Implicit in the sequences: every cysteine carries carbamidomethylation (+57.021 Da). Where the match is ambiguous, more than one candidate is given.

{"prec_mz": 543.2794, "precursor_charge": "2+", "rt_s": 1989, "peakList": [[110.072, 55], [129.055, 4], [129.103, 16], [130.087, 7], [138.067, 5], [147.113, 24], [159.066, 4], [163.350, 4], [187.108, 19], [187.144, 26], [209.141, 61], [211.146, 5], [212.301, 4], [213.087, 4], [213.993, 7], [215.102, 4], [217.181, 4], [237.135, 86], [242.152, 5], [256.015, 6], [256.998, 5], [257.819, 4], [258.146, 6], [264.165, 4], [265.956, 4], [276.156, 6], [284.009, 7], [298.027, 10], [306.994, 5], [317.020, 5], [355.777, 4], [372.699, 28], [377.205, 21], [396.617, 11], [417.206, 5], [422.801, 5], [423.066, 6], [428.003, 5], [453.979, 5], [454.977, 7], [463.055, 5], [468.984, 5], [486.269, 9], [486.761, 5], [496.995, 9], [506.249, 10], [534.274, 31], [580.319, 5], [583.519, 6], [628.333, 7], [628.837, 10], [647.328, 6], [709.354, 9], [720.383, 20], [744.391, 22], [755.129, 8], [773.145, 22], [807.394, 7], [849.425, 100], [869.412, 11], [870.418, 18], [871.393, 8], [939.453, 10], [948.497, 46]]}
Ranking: {"HVETLETEK": "almost certain, 99%"}
Mods: none; Elemental formula: C46H76N12O18; Error: +3.9 ppm; Matched intensity: 57%; Organism: Homo sapiens
Peak identities: 849.425 y7, 237.135 b2, 209.141 a2, 110.072 imm. H, 948.497 y8, 534.274 p-H2O(2+), 147.113 y1, 377.205 y3, 720.383 y6, 129.103 y1-H2O, 939.453 b8, 506.249 y4, 709.354 b6, 130.087 y1-NH3, 276.156 y2, 258.146 y2-H2O, 580.319 b5

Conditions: Source organism: Homo sapiens. Ion dissociation was performed by HCD.